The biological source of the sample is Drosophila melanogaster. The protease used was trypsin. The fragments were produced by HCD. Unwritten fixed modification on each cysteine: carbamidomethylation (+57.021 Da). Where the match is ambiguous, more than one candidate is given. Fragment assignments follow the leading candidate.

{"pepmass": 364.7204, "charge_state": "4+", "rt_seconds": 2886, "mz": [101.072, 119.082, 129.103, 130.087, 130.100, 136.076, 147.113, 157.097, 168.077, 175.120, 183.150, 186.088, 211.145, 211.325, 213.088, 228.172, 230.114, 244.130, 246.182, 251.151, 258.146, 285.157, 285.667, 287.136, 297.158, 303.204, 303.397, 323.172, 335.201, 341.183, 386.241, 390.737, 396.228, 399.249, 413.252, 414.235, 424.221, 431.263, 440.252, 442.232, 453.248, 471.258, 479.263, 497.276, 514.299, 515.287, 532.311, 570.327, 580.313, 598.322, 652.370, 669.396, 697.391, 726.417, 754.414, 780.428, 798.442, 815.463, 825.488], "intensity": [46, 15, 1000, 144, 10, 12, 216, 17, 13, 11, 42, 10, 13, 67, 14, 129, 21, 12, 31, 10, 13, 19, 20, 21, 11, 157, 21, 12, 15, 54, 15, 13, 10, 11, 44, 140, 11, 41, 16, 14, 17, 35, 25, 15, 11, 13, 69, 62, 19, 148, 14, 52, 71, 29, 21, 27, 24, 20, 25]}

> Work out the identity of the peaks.
147.113 = y1 +K, 246.182 = y2 +V, 303.204 = y3 +G, 431.263 = y4 +Q, 532.311 = y5 +T, 228.172 = b2 +VK, 440.252 = b4 +PD, 669.396 = b6 +KT, 335.201 = b6 2+, 726.417 = b7 +G, 825.488 = b8 +V, 129.103 = y1-H2O, 130.087 = y1-NH3, 413.252 = y4-H2O, 414.235 = y4-NH3, 514.299 = y5-H2O, 515.287 = y5-NH3, 258.146 = y5-NH3 2+, 211.145 = b2-NH3, 652.370 = b6-NH3, 285.157 = QGV internal, 287.136 = TQG internal, 341.183 = KPD internal, 386.241 = KTGV internal, 442.232 = PDKT internal, 598.322 = PDKTGV internal, 101.072 = Imm-Q

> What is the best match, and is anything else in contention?
1. VKPDKTGVVTQGVK [99%]

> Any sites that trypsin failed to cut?
The peptide has 1, after K5.

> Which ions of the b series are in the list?
b2, b4, b6, b7 and b8.

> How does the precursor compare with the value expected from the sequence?
A theoretical m/z of 364.7187 puts the error at +4.7 ppm.

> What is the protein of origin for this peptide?
Electron transfer flavoprotein subunit beta (Etfb, Q8MR58), residues 21 to 34.